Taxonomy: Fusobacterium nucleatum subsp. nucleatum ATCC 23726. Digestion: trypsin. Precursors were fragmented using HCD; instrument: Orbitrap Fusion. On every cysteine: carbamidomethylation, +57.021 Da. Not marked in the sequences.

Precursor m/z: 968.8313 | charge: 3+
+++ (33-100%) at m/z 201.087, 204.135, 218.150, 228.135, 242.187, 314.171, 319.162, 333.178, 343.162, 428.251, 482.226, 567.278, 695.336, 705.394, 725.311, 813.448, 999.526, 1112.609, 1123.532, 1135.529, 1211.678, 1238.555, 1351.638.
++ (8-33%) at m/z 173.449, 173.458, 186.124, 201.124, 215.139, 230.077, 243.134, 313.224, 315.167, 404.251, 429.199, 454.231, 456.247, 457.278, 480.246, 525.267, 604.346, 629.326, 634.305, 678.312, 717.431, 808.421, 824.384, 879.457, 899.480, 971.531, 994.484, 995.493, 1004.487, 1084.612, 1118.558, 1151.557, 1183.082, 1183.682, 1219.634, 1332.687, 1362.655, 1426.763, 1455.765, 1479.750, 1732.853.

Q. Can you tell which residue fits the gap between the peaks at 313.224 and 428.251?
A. The step is 115.027; aspartate (D) has residue mass 115.027 and matches it.

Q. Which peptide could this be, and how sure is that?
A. IKADIEAGTLALNDKIDEDAIQSFDAK
Confidence: near certain

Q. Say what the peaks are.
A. 218.15 (y2 +AK), 333.18 (y3 +D), 480.25 (y4 +F), 567.28 (y5 +S), 695.34 (y6 +Q), 808.42 (y7 +I), 879.46 (y8 +A), 994.48 (y9 +D), 1123.53 (y10 +E), 1238.56 (y11 +D), 1351.64 (y12 +I), 242.19 (b2 +IK), 313.22 (b3 +A), 428.25 (b4 +D), 899.48 (b9), 201.12 (y2-NH3), 315.17 (y3-H2O), 678.31 (y6-NH3), 314.17 (internal-IEA), 343.16 (internal-LND), 429.20 (internal-ADIE), 995.49 (y9 iso1)
Further peaks fit a co-eluting peptide: LTREEAIWLVNEYDGK, charge 2, m/z 968.49; its peaks: 204.14 (y2), 215.14 (b2), 319.16 (y3), 482.23 (y4), 629.33 (b5), 725.31 (y6), 813.45 (b7), 824.38 (y7), 999.53 (b8), 1112.61 (b9), 1211.68 (b10), 1732.85 (b14)